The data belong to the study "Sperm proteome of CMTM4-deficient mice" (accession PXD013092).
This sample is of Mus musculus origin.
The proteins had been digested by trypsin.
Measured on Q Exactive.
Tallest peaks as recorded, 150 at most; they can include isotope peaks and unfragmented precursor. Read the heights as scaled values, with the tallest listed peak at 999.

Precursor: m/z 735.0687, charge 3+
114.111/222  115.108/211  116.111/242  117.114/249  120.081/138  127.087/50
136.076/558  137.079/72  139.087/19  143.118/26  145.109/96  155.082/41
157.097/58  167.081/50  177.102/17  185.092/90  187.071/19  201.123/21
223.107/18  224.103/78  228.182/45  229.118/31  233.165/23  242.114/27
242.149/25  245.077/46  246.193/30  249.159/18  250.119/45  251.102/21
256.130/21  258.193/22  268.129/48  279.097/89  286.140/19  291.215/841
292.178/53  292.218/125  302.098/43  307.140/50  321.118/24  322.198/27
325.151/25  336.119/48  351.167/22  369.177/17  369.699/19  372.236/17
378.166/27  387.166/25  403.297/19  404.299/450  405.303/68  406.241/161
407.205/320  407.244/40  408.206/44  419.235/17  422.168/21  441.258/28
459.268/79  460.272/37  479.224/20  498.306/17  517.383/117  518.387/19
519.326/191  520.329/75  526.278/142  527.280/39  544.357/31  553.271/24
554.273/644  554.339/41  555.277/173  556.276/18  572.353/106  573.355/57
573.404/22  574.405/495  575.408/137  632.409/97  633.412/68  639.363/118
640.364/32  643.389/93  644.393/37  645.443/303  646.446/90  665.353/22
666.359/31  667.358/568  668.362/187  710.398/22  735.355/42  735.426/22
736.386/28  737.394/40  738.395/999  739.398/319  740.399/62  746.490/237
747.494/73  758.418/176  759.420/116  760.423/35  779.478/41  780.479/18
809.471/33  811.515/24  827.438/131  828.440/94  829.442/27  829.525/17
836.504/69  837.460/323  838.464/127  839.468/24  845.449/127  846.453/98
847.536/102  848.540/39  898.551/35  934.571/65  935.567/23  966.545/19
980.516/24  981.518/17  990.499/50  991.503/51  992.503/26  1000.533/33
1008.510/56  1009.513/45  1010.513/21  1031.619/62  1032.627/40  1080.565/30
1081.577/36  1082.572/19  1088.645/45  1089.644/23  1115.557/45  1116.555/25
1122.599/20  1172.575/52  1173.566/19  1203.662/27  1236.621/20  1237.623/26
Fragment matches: 114.111 [reporter ion], 115.108 [reporter ion], 116.111 [reporter ion], 117.114 [reporter ion], 120.081 [imm. F], 127.087 [int(GP-CO)], 136.076 [imm. Y], 137.079 [imm. Y isotope], 145.109 [intact tag], 155.082 [int(GP)], 157.097 [int(PS-CO)], 167.081 [int(PS-H2O)], 185.092 [int(PS)], 224.103 [int(GPS-H2O)], 242.114 [int(GPS)], 242.149 [int(AGL)], 251.102 [int(YD-CO)], 268.129 [int(PST-H2O)], 279.097 [int(YD)], 286.140 [int(PST)], 291.215 [y1], 292.178 [b1], 292.218 [y1 isotope], 336.119 [int(YDG)], 378.166 [int(VYD)], 404.299 [y2], 405.303 [y2 isotope], 407.205 [b2], 408.206 [b2 isotope], 517.383 [y3], 518.387 [y3 isotope], 526.278 [a3], 527.280 [a3 isotope], 554.273 [b3], 555.277 [b3 isotope], 556.276 [b3 2nd isotope], 574.405 [y4], 575.408 [y4 isotope], 639.363 [a4], 640.364 [a4 isotope], 645.443 [y5], 646.446 [y5 isotope], 667.358 [b4], 668.362 [b4 isotope], 710.398 [a5], 738.395 [b5], 739.398 [b5 isotope], 740.399 [b5 2nd isotope], 746.490 [y6], 747.494 [y6 isotope], 809.471 [a6], 829.525 [y7-H2O], 837.460 [b6], 838.464 [b6 isotope], 839.468 [b6 2nd isotope], 847.536 [y7], 848.540 [y7 isotope], 934.571 [y8], 935.567 [y8 isotope], 1000.533 [b7], 1031.619 [y9], 1032.627 [y9 isotope], 1088.645 [y10], 1089.644 [y10 isotope], 1115.557 [b8], 1116.555 [b8 isotope], 1172.575 [b9], 1203.662 [y11]
Top candidate: [+144.1021]-FDFIAVYDGPSTTAGLLK[+144.1021] (99%)
PTMs: an iTRAQ 4-plex tag on the N-terminus and an iTRAQ 4-plex tag on K18
Molecular formula: C98[13C]6H159N21[15N]2O29
Mass error: +1.2 ppm
Intensity explained: 74%
Backbone bonds with an ion: 17 of 17
Protein: CUB and zona pellucida-like domain-containing protein 1 (Cuzd1, P70412)
Species: Mus musculus
Neutral mass: 2202.184 Da
Order not fixed by the main ion series: none